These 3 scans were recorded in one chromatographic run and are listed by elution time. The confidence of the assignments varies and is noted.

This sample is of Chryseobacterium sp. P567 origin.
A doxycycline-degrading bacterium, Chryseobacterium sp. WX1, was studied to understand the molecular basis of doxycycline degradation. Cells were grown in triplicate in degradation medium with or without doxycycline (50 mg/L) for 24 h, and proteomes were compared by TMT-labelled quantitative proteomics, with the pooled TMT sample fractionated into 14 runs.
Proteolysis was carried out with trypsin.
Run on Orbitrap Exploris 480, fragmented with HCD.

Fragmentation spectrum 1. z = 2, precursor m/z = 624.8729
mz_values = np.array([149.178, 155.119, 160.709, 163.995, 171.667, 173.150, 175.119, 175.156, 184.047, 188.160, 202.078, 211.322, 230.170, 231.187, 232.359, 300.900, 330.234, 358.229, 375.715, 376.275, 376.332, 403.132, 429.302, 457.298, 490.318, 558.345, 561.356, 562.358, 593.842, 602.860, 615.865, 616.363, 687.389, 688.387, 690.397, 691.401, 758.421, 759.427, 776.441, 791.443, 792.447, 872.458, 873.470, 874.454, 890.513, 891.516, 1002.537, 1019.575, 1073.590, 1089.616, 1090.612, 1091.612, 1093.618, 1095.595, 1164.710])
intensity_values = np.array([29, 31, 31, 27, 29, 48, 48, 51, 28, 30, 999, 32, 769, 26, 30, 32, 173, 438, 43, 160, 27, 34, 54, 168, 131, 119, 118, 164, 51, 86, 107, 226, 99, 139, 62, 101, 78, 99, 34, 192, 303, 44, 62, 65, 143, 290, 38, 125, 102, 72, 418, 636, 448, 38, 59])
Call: (tmt)-QVTEANK(tmt) with an M+1 precursor
Assignment confidence: 99%
Other contenders: none in contention
Elemental formula: C48[13C]8H96N12[15N]2O17; Calculated mass: 1246.7287 Da; Cleavages seen: 6 of 6; Residues whose order the peaks leave open: none
Marked peaks: 230.170 -> intact tag, 330.234 -> a1, 358.229 -> b1, 376.275 -> y1, 429.302 -> a2, 457.298 -> b2, 490.318 -> y2, 558.345 -> b3, 561.356 -> y3, 562.358 -> y3 isotope, 687.389 -> b4, 688.387 -> b4 isotope, 690.397 -> y4, 691.401 -> y4 isotope, 758.421 -> b5, 759.427 -> b5 isotope, 791.443 -> y5, 792.447 -> y5 isotope, 890.513 -> y6, 891.516 -> y6 isotope

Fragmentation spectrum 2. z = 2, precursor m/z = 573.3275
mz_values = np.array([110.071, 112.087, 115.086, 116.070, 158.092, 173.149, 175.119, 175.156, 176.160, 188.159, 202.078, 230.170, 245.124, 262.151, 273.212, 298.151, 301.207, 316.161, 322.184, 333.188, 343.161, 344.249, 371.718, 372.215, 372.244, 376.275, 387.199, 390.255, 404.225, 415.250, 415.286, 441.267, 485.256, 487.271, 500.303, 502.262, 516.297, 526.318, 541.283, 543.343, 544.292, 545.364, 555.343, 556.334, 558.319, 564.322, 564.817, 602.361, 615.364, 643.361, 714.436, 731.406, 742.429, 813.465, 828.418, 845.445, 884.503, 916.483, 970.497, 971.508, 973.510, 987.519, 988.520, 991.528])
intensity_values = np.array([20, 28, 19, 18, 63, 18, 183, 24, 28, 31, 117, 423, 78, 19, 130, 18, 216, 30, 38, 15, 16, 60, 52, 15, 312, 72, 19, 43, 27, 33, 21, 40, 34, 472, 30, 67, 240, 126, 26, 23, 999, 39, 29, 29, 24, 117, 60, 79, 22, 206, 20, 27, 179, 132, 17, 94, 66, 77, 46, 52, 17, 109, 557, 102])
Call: (tmt)-ANEVVAASR
Assignment confidence: 99%
Other contenders: none in contention
Elemental formula: C45[13C]4H85N14[15N]O16; Calculated mass: 1144.6403 Da; Error: +0.1 ppm; Cleavages seen: 8 of 8; Cleavage: one end was not made by the enzyme; Residues whose order the peaks leave open: none
Marked peaks: 112.087 -> imm(R-NH3), 158.092 -> y1-NH3, 175.119 -> y1, 230.170 -> intact tag, 245.124 -> y2-NH3, 262.151 -> y2, 273.212 -> a1, 301.207 -> b1, 316.161 -> y3-NH3, 333.188 -> y3, 343.161 -> int NEV, 387.199 -> y4-NH3, 404.225 -> y4, 415.250 -> b2, 516.297 -> a3, 544.292 -> b3, 564.322 -> parent-H2O++, 564.817 -> parent-NH3++, 602.361 -> y6, 615.364 -> a4, 643.361 -> b4, 714.436 -> a5, 731.406 -> y7, 742.429 -> b5, 813.465 -> b6, 828.418 -> y8-NH3, 845.445 -> y8, 884.503 -> b7

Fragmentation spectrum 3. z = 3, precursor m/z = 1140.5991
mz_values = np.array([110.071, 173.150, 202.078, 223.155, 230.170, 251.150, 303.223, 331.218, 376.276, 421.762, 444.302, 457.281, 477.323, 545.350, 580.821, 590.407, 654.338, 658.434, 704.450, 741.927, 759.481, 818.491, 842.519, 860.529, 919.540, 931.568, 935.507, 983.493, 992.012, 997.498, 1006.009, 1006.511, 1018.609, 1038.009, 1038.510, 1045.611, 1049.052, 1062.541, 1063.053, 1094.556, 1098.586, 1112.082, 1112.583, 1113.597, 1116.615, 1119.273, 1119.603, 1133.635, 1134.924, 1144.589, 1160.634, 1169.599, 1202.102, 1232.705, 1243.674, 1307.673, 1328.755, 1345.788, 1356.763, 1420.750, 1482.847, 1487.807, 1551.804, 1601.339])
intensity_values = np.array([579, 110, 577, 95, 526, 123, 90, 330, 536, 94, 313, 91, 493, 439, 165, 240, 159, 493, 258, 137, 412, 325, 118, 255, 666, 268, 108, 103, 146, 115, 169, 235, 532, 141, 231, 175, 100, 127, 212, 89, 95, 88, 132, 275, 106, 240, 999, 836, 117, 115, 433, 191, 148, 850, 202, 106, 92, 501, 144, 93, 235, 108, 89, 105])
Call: no peptide assigned